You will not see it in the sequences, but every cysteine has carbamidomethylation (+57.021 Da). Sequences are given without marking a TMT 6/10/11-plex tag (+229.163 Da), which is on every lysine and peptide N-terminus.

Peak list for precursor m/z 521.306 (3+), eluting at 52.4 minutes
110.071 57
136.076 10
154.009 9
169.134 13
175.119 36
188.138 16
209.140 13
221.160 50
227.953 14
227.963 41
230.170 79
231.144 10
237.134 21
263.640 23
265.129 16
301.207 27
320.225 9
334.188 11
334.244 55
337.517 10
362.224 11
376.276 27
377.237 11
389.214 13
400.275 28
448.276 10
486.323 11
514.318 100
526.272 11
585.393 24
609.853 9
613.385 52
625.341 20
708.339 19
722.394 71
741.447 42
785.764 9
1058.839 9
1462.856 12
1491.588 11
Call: AVNVQVPVHVDR, 99%
Monoisotopic mass: 1560.8939 Da | Intensity explained: 63% | Bond coverage: 10 of 11 | Protein: HL02234p (Vajk3, Q9V3Z9) | Position in protein: 219-230 | Observed mass: 1560.896 Da
Marked peaks: {"imm(H)": 110.07, "y1": 175.12, "int VH-CO": 209.14, "intact tag": 230.17, "int VH": 237.13, "y4++": 263.64, "b1": 301.21, "int PVH": 334.19, "y3": 389.21, "b2": 400.28, "a3": 486.32, "b3": 514.32, "y4": 526.27, "a4": 585.39, "b4": 613.39, "y5": 625.34, "y6": 722.39, "b5": 741.45}

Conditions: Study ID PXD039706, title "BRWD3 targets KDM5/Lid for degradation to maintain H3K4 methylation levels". This one is from Drosophila melanogaster. The study asks how the Cul4-DDB1 substrate receptor BRWD3 controls H3K4 methylation in Drosophila. Anti-HA immunoprecipitates from embryos expressing BRWD3-HA and from Oregon-R control embryos (three biological replicates each) were TMT-labelled, pooled and analysed together to find BRWD3 interactors. Recorded for this sample: material: embryos; time: 18-24 h after egg laying; extract: anti-HA immunoprecipitation; mixed conditions: BRWD3-HA IP and Oregon-R control IP, 3 replicates each. The proteins were cleaved with trypsin. How were the spectra acquired? On Orbitrap Fusion, using HCD.